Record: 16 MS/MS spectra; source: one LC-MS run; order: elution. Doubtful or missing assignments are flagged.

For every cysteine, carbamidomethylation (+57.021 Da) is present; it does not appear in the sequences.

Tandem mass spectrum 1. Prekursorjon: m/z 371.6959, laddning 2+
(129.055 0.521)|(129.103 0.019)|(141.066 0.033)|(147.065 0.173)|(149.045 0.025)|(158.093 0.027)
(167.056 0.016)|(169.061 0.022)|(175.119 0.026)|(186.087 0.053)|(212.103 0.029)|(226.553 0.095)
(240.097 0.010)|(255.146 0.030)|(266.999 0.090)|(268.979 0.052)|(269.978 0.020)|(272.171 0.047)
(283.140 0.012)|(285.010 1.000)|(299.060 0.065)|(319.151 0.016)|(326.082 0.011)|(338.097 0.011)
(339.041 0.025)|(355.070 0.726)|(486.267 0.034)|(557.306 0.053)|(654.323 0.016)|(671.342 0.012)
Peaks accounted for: y1 +R at 175.119, y2 +P at 272.171, y4 +DV at 486.267, y5 +A at 557.306, y6 +N at 671.342, b2 +AN at 186.087, y2-NH3 at 255.146, y6-NH3 at 654.323, b2-NH3 at 169.061, b3-NH3 at 240.097, a2 at 158.093
Proposed sequence: ANADVPR
Est. probability: 90%
Share of listed intensity explained: 10%
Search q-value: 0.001
Stretches of unproven order: D4-V5

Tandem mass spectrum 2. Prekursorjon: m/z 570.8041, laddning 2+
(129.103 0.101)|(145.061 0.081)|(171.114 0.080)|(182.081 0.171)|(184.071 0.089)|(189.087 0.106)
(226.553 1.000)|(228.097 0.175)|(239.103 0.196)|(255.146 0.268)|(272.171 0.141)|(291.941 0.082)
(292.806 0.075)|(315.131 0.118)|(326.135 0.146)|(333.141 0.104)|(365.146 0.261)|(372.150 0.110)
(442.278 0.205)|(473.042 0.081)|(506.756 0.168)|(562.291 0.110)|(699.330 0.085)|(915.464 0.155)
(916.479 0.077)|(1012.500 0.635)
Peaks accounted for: y2 +PR at 272.171, y4 +LG at 442.278, y8 at 915.464, y9 +P at 1012.500, y9^2 at 506.756, b6 at 699.330, y2-NH3 at 255.146, parent-NH3^2 at 562.291
Proposed sequence: KPTQEDLGPR
Est. probability: 90%
Share of listed intensity explained: 37%
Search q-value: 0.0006
Stretches of unproven order: T3-D6, L7-G8, P9-R10

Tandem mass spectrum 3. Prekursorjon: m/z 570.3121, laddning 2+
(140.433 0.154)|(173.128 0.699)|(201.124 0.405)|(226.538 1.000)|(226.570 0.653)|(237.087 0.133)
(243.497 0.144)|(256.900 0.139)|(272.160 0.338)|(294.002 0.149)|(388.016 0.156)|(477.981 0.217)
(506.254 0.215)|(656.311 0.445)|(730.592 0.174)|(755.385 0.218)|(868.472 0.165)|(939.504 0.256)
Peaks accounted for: y7 at 656.311, y8 +V at 755.385, y9 +L at 868.472, y10 +A at 939.504, b2 +TV at 201.124, b3 +A at 272.160, a2 at 173.128
Proposed sequence: TVALVGHNGSGK
Est. probability: 90%
Share of listed intensity explained: 45%
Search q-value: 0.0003
Stretches of unproven order: T1-V2, G6-K12

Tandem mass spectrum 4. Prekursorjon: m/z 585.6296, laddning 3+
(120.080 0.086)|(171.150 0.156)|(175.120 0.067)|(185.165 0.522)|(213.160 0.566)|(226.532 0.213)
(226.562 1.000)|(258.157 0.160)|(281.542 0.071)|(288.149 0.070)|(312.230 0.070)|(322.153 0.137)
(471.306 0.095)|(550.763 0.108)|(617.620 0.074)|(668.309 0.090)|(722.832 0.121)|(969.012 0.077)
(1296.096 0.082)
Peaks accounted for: y1 +R at 175.120, y2 +M[Oxidation] at 322.153, y10^2 at 550.763, b2 +VL at 213.160, b3 +V at 312.230, y2-CH4SO at 258.157, y6-CH4SO at 668.309, a2 at 185.165
Proposed sequence: VLVVEDGPTLTHGDM[Oxidation]R
Est. probability: 90%
Share of listed intensity explained: 46%
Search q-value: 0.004
Stretches of unproven order: V1-L2, V4-D6, G7-D14

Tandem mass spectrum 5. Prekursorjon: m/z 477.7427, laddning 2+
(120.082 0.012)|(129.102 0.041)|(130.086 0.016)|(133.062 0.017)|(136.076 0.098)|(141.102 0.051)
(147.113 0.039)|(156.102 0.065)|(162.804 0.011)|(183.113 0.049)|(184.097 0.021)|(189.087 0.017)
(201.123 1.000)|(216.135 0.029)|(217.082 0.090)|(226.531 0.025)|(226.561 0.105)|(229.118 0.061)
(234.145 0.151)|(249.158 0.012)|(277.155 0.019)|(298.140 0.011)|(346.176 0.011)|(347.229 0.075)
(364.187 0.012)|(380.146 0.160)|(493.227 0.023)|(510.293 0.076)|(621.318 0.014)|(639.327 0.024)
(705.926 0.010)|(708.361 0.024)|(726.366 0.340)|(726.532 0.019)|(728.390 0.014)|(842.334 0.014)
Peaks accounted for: y1 +K at 147.113, y2 +S at 234.145, y3 +L at 347.229, y4 +Y at 510.293, y6 +SE at 726.366, b2 +DI at 229.118, y1-H2O at 129.102, y1-NH3 at 130.086, y2-H2O at 216.135, y5-H2O at 621.318, y6-H2O at 708.361, b3-H2O at 298.140, a2 at 201.123, int SE-CO at 189.087, int SE at 217.082, int YL-CO at 249.158, int YL at 277.155, int YLS-H2O at 346.176, int YLS at 364.187, int SEY at 380.146, int ISEY at 493.227, Y immonium at 136.076
Proposed sequence: DISEYLSK
Est. probability: 99%
Share of listed intensity explained: 84%
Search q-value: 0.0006
Stretches of unproven order: D1-I2, S3-E4

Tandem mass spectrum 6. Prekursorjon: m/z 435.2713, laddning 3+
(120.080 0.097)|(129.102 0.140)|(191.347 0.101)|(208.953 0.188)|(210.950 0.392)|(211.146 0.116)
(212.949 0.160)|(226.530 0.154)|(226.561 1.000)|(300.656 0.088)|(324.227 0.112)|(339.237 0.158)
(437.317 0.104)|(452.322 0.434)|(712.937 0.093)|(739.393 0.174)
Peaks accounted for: y7 at 739.393, b3 +KPL at 339.237, b4 +I at 452.322, y1-H2O at 129.102, int PLI at 324.227, F immonium at 120.080
Proposed sequence: KPLIISSGFTLK
Est. probability: 90%
Share of listed intensity explained: 32%
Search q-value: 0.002
Stretches of unproven order: K1-L3, S6-K12

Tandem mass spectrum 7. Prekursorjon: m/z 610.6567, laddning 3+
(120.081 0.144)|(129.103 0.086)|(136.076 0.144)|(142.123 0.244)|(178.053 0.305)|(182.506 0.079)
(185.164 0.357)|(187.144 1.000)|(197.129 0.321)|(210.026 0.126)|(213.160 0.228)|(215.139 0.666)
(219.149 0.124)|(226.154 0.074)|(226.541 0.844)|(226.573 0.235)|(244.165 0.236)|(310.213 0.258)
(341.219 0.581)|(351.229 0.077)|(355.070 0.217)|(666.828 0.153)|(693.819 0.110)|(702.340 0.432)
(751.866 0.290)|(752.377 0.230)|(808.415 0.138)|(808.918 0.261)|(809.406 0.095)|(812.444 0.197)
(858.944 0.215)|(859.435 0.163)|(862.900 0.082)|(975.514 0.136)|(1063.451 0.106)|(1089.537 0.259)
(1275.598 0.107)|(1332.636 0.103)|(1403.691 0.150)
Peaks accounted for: y2 +PK at 244.165, y3 +P at 341.219, y6 +WRE at 812.444, y7 +Y at 975.514, y8 +N at 1089.537, y10 +NE at 1332.636, y10^2 at 666.828, y11 +A at 1403.691, y11^2 at 702.340, y12^2 +V at 751.866, y13^2 +L at 808.415, y14^2 +T at 858.944, b2 +IT at 215.139, y1-H2O at 129.103, y2-H2O at 226.154, y11-NH3^2 at 693.819, b2-H2O at 197.129, b3-H2O at 310.213, a2 at 187.144, int LV-CO at 185.164, int LV at 213.160, Y immonium at 136.076, y13^2 iso1 at 808.918
Proposed sequence: ITLVANENYWREPPK
Est. probability: 99%
Share of listed intensity explained: 67%
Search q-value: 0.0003
Stretches of unproven order: N6-E7, W10-E12, P14-K15

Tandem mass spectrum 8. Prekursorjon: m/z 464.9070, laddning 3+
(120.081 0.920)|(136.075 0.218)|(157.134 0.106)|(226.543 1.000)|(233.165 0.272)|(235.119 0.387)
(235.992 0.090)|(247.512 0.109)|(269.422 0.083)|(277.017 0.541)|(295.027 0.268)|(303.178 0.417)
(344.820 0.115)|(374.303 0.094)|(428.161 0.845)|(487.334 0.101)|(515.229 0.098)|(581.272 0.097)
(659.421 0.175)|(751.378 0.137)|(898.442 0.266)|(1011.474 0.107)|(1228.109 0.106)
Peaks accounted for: y2 +QR at 303.178, y4 +YD at 581.272, y6 +GI at 751.378, y7 +F at 898.442, a2 at 233.165, F immonium at 120.081, Y immonium at 136.075
Proposed sequence: FLPHFGIYDQR
Est. probability: 90%
Share of listed intensity explained: 36%
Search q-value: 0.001
Stretches of unproven order: F1-H4, G6-I7, Y8-D9, Q10-R11

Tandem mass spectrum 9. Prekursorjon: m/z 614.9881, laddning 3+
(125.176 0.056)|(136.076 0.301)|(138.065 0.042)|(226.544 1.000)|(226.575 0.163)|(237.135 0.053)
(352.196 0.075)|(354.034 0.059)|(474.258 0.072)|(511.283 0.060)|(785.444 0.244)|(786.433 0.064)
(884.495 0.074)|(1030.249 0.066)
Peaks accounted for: y4 at 474.258, y7 +PLT at 785.444, y8 +V at 884.495, y9^2 +H at 511.283, int TIH at 352.196, Y immonium at 136.076
Proposed sequence: ESDYITIHVPLTPETK
Est. probability: 90%
Share of listed intensity explained: 35%
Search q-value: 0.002
Stretches of unproven order: E1-I7, P10-T12, P13-K16

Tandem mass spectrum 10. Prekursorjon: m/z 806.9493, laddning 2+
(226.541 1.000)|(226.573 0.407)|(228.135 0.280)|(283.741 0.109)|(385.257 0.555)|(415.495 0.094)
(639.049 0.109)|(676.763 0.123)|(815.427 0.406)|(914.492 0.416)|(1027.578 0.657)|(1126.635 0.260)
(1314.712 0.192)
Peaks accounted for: y3 +PLR at 385.257, y7 at 815.427, y8 +V at 914.492, y9 +I at 1027.578, y10 +V at 1126.635, y12 +ST at 1314.712, b3 +VAG at 228.135
Proposed sequence: VAGASTVIVSEVDPLR
Est. probability: 90%
Share of listed intensity explained: 60%
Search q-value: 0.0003
Stretches of unproven order: V1-G3, S5-T6, S10-D13, P14-R16

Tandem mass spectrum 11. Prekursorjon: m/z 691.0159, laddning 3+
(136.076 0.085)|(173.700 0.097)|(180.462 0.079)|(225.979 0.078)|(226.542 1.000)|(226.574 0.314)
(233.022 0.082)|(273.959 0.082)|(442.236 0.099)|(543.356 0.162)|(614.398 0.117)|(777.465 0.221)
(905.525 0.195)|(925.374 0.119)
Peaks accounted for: y5 at 543.356, y6 +A at 614.398, y7 +Y at 777.465, y8 +Q at 905.525, b8 at 925.374, Y immonium at 136.076
Proposed sequence: ADSHAQWEIQQYAIAIAR
Est. probability: 90%
Share of listed intensity explained: 33%
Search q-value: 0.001
Stretches of unproven order: A1-E8, I9-Q10, I14-R18

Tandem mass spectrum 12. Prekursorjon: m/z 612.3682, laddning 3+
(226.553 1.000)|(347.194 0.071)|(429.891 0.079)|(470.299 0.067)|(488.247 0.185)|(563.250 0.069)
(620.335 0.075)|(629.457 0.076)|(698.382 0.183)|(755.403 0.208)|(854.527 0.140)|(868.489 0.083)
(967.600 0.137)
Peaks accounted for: y4 at 488.247, y6 +PL at 698.382, y7 +G at 755.403, y8 +L at 868.489, b8 at 854.527, b9 +L at 967.600
Proposed sequence: IGLGRPIFLLGPLPTDR
Est. probability: 90%
Share of listed intensity explained: 39%
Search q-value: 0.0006
Stretches of unproven order: I1-F8, P12-L13, P14-R17

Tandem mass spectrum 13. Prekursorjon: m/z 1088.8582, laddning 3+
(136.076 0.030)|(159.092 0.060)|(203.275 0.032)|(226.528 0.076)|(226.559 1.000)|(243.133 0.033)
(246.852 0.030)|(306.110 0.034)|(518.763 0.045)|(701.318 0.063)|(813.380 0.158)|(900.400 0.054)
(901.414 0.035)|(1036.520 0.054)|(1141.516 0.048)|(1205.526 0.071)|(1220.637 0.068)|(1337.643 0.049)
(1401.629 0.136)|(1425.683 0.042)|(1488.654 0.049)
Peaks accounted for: y6 at 813.380, y7 +S at 900.400, y10 +SM[Oxidation]A at 1205.526, y12 +PV at 1401.629, y12^2 at 701.318, y13 +S at 1488.654, b9 at 1036.520, b9^2 at 518.763, b11 +LA at 1220.637, y10-CH4SO at 1141.516, y12-CH4SO at 1337.643, int SM[Oxidation]A at 306.110, Y immonium at 136.076, W immonium at 159.092
Proposed sequence: KM[Oxidation]IDTLFNGLAIEQWSPVSM[Oxidation]ASPYYNEK
Est. probability: 90%
Share of listed intensity explained: 42%
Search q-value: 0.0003
Stretches of unproven order: K1-G9, L10-A11, I12-W15, P17-V18, S19-A21, P23-K28

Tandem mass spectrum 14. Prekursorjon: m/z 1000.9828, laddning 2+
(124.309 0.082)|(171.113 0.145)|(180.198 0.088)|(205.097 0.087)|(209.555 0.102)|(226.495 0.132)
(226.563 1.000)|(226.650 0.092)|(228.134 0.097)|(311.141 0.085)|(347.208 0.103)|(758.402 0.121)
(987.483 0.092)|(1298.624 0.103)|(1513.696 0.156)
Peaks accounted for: y7 at 758.402, y9 +DN at 987.483, y13 at 1513.696, b2 +AV at 171.113, b3 +G at 228.134
Proposed sequence: AVGFLSEFYDNPIDNATK
Est. probability: 90%
Share of listed intensity explained: 25%
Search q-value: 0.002
Stretches of unproven order: A1-V2, F4-L5, S6-Y9, D10-N11, P12-K18

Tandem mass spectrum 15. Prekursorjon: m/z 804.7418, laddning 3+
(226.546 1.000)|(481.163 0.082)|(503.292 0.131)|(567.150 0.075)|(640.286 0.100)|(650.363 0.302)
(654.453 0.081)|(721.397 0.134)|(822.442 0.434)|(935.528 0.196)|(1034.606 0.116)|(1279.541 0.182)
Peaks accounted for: y5 at 503.292, y6 +F at 650.363, y7 +A at 721.397, y8 +T at 822.442, y9 +I at 935.528, y10 +V at 1034.606, b10 at 1279.541, b10^2 at 640.286
Proposed sequence: WEEYKLDDAEVVITAFGTVAR
Est. probability: 90%
Share of listed intensity explained: 56%
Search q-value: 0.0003
Stretches of unproven order: W1-E10, G17-R21

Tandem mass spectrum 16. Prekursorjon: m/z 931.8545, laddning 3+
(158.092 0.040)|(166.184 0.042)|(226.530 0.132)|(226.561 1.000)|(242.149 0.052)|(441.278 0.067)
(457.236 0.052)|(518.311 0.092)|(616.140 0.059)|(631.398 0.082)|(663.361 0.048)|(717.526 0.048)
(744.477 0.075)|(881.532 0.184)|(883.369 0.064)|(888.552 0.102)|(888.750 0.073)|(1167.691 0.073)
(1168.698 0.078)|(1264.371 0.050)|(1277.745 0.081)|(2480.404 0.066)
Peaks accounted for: y4 at 518.311, y5 +L at 631.398, y6 +I at 744.477, y7 +H at 881.532, y7^2 at 441.278, b2 +LQ at 242.149, y1-NH3 at 158.092
Proposed sequence: LQTM[Oxidation]ITRPIIPAFDDALHILPVFR
Est. probability: 55%
Competing matches: LQTMITRPLIPAFDDTVHILPVFR (5%)
The fragments do not clearly separate these candidates.

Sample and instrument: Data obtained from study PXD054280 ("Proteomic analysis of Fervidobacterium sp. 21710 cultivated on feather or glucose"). Proteolysis: trypsin. Data acquired on Orbitrap Exploris 480.